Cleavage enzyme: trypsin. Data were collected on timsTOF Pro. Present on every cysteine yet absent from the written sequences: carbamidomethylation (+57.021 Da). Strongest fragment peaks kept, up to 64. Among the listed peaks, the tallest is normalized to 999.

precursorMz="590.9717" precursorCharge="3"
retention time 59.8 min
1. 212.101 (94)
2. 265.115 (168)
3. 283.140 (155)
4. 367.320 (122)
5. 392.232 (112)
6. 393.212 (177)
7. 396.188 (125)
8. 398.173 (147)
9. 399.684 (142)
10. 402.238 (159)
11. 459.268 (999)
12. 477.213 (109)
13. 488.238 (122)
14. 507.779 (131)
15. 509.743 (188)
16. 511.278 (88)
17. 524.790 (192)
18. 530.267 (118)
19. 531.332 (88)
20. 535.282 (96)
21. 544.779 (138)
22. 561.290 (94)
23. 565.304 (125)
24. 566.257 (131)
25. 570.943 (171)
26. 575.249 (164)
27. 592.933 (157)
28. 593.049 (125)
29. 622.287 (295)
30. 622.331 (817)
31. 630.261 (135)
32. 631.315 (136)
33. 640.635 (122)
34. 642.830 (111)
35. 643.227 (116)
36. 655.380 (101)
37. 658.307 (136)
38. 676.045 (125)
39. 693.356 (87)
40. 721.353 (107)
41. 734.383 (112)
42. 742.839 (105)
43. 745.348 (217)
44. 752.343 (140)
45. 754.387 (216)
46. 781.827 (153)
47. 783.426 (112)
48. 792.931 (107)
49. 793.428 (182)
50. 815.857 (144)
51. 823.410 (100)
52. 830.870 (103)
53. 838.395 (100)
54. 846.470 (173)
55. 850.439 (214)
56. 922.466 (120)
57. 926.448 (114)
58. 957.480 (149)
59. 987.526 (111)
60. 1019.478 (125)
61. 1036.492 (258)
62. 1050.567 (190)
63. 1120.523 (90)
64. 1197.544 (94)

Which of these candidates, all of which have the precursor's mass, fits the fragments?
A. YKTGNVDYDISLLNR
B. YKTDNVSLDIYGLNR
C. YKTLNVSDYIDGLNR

Choice B (YKTDNVSLDIYGLNR). b and y ion matches: 2 for A, 9 for B and 4 for C.

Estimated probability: 99%
Peak identities: b3 = 393.21, b7-NH3^2 = 396.19, y3 = 402.24, y4 = 459.27, b9-H2O^2 = 509.74, b5 = 622.29, y5 = 622.33, a6 = 693.36, b6 = 721.35, y7 = 850.44, b9-NH3 = 1019.48, b9 = 1036.49, y9 = 1050.57